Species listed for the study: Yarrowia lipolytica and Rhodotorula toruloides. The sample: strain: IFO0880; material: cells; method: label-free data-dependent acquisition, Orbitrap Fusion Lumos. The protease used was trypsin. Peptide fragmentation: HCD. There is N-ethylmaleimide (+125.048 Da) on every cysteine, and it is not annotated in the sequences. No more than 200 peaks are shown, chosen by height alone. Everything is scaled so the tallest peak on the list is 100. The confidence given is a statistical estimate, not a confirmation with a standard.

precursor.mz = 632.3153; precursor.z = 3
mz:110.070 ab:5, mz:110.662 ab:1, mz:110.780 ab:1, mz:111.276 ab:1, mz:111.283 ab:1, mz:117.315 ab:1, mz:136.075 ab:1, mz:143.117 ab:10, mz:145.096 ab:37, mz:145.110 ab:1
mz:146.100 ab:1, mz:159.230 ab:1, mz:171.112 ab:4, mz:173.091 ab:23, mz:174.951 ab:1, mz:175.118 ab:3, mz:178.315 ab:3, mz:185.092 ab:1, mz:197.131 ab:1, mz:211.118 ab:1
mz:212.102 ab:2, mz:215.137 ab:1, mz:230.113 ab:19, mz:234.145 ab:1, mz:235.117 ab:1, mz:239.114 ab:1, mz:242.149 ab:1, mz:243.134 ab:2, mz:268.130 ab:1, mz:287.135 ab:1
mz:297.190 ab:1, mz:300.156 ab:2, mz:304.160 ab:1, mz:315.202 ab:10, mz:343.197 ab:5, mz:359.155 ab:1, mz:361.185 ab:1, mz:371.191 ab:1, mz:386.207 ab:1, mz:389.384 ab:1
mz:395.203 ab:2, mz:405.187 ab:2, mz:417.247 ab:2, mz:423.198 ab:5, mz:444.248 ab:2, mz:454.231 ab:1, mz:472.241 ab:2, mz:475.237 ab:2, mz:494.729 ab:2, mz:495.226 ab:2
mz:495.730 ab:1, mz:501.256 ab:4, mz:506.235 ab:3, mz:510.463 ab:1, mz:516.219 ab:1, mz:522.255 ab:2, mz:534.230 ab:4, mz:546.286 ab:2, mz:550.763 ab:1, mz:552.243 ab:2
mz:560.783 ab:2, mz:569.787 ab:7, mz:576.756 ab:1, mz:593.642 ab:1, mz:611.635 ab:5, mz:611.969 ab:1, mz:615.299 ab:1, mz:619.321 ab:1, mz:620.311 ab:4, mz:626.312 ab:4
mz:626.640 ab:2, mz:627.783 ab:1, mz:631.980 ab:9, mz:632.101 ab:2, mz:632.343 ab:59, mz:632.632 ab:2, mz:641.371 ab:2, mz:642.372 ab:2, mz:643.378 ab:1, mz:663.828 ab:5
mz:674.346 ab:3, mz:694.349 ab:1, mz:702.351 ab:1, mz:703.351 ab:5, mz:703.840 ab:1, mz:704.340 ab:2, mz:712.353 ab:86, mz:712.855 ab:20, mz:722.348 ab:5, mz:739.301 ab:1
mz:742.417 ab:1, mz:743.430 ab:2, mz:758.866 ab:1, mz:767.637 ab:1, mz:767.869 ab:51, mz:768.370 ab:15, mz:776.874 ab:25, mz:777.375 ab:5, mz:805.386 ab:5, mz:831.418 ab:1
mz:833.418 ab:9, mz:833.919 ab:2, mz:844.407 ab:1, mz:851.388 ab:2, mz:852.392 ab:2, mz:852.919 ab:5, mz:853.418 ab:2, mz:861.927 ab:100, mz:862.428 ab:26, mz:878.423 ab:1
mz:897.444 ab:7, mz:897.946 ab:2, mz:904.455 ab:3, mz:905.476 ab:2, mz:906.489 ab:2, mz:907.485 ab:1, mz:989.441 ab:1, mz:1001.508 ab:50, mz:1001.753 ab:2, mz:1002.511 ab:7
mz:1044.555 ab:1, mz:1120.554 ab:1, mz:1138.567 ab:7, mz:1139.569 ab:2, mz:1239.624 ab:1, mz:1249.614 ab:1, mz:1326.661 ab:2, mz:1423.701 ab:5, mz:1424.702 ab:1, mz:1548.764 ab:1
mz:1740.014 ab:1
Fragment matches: imm H at 110.07, internal-GI-28 at 143.12, a2 at 145.10, a2 iso1 at 146.10, internal-GI at 171.11, b2 at 173.09, y1 at 175.12, internal-PS at 185.09, internal-TH-28 at 211.12, b3-18 at 212.10, internal-IE-28 at 215.14, b3 at 230.11, internal-HP at 235.12, internal-TH at 239.11, internal-AGI at 242.15, internal-IE at 243.13, y2-17 at 287.14, internal-GIE at 300.16, y2 at 304.16, a4 at 315.20, b4 at 343.20, internal-QEI at 371.19, y3 at 417.25, internal-PSTH at 423.20, a5 at 444.25, b5-18 at 454.23, b5 at 472.24, y8^2 at 501.26, y4 at 546.29, y9-18^2 at 560.78, y9^2 at 569.79, internal-PSTHPV at 619.32, y10^2 at 620.31, p-18^3 at 626.31, y11^2 at 663.83, y5 at 674.35, y12-18^2 at 703.35, y12-17^2 at 703.84, y12^2 at 712.35, y12^2 iso1 at 712.86, y13-18^2 at 767.87, y13-18^2 iso1 at 768.37, y13^2 at 776.87, y13^2 iso1 at 777.38, y6 at 805.39, y14^2 at 833.42, y14^2 iso1 at 833.92, y15-18^2 at 852.92, y15-18^2 iso1 at 853.42, y15^2 at 861.93, y15^2 iso1 at 862.43, y16^2 at 897.44, y16^2 iso1 at 897.95, y7 at 904.46, y8 at 1001.51, y8 iso1 at 1002.51, y9-18 at 1120.55, y9 at 1138.57, y9 iso1 at 1139.57, y10 at 1239.62, y12 at 1423.70, y12 iso1 at 1424.70
Assignment: TAGIEPSTHPVMQEIER (0.99)
Formula: C80H131N23O28S
Explained intensity: 79%
Bond coverage: 16 of 16
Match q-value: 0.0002
Residues the ladder does not order: none